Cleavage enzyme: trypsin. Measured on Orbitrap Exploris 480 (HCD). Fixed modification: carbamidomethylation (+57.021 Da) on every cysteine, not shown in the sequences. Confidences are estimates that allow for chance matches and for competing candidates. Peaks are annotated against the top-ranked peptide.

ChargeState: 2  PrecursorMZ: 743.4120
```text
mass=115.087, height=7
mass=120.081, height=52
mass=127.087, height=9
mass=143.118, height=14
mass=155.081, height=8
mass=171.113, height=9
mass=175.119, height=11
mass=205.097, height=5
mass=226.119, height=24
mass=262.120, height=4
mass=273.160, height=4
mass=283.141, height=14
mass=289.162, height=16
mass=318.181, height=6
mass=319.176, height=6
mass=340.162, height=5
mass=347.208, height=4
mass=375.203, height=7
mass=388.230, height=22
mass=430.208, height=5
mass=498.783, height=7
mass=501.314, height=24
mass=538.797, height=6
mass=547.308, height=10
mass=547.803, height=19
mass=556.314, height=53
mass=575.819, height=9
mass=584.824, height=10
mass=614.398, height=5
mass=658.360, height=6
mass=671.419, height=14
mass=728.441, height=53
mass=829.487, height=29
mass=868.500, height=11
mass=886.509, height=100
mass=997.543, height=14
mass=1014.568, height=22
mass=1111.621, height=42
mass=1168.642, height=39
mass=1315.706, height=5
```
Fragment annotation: 175.119 y1, 289.162 y2, 388.230 y3, 501.314 y4, 614.398 y5, 671.419 y6, 728.441 y7, 829.487 y8, 886.509 y9, 1014.568 y10, 1111.621 y11, 556.314 y11^2, 1168.642 y12, 584.824 y12^2, 1315.706 y13, 658.360 y13^2, 171.113 b2, 318.181 b3, 375.203 b4, 868.500 y9-18, 997.543 y10-17, 498.783 y10-18^2, 547.308 y11-18^2, 547.803 y11-17^2, 575.819 y12-18^2, 143.118 a2, 347.208 a4, 127.087 int. GP-28, 155.081 int. GP, 205.097 int. FG, 226.119 int. PQ, 283.141 int. GPQ, 340.162 int. GPQG, 430.208 int. FGPQ, 120.081 imm. F
Leading candidate: GLFGPQGTGGIIVNR
Confidence: 99%
Also possible: none
Modifications: none
Precursor error: -0.3 ppm
Backbone bonds with an ion: 13 of 14
Order taken from the database: G1-L2